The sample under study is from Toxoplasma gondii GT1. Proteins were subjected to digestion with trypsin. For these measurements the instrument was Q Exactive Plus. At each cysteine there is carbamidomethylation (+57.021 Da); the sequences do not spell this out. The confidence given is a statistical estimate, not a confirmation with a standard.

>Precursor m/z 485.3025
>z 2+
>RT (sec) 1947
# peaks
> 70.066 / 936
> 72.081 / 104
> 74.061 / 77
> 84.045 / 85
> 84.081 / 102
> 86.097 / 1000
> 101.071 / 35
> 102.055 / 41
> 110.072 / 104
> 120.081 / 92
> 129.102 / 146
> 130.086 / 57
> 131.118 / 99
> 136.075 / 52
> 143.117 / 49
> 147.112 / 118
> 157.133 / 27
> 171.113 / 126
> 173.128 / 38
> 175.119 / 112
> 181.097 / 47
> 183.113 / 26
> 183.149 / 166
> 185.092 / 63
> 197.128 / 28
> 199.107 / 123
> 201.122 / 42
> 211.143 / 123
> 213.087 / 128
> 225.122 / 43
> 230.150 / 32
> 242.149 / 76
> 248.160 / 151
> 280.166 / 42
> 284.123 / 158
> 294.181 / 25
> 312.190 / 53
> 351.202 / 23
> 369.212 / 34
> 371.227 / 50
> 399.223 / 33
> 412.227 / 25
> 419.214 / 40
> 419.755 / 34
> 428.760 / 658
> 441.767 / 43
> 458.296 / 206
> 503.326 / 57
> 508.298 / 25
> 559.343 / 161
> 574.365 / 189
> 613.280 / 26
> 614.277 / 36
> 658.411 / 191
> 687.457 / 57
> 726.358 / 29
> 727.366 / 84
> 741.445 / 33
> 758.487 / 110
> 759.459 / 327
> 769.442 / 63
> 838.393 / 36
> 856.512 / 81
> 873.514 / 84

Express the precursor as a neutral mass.
Multiplying (m/z − 1.00728) by 2 gives a neutral mass of 968.590 Da.

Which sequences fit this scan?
{"LPTVTPITK": "almost certain, 99%"}

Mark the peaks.
147.11,y1
248.16,y2
458.30,y4
559.34,y5
658.41,y6
759.46,y7
856.51,y8
428.76,y8++
211.14,b2
312.19,b3
129.10,y1-H2O
130.09,y1-NH3
230.15,y2-H2O
741.45,y7-H2O
371.23,y7-H2O++
419.76,y8-H2O++
294.18,b3-H2O
183.15,a2
171.11,int PT-CO
173.13,int TV-CO
181.10,int PT-H2O
183.11,int TV-H2O
199.11,int PT
201.12,int TV
399.22,int PTVT
70.07,immonium P
72.08,immonium V
74.06,immonium T
84.08,immonium K-NH3
86.10,immonium L/I

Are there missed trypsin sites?
None were missed.

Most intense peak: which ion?
The signal at m/z 86.097 is annotated immonium L/I: the immonium ion of leucine or isoleucine.